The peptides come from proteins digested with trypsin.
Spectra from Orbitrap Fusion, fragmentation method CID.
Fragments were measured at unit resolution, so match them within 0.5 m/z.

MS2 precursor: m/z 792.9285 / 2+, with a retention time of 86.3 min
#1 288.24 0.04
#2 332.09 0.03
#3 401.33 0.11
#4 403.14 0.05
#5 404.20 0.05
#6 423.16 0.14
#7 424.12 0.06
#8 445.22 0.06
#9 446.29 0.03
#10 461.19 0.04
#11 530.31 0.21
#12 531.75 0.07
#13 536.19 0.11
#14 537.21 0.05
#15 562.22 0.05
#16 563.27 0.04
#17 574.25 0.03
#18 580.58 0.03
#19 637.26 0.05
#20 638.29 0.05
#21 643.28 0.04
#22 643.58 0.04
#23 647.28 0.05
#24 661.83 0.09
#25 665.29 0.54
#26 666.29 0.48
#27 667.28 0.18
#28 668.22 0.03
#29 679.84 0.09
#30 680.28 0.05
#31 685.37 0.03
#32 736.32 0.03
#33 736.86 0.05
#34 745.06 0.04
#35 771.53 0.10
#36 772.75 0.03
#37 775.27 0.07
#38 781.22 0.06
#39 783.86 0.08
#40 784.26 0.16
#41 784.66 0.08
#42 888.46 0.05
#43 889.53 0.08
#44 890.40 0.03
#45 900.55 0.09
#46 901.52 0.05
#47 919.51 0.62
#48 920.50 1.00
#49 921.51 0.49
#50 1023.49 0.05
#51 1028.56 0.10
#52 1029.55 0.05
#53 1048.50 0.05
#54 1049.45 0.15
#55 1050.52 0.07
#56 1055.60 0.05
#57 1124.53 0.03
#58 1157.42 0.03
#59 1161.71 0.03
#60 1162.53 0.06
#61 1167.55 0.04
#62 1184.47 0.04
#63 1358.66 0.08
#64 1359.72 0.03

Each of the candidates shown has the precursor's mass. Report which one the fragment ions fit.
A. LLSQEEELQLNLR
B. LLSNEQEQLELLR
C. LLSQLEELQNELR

The answer is B, LLSNEQEQLELLR. Matched b and y ion counts: 5 for A, 14 for B and 7 for C.

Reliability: 99%
Fragment matches: 288.24 y2; 401.33 y3; 530.31 y4; 643.28 y5; 771.53 y6; 900.55 y7; 1028.56 y8; 1358.66 y11; 679.84 y11++; 685.37 b6; 1055.60 b9; 1184.47 b10; 1167.55 b10-NH3; 784.26 precursor-H2O++; 901.52 y7 M+1; 1029.55 y8 M+1; 1359.72 y11 M+1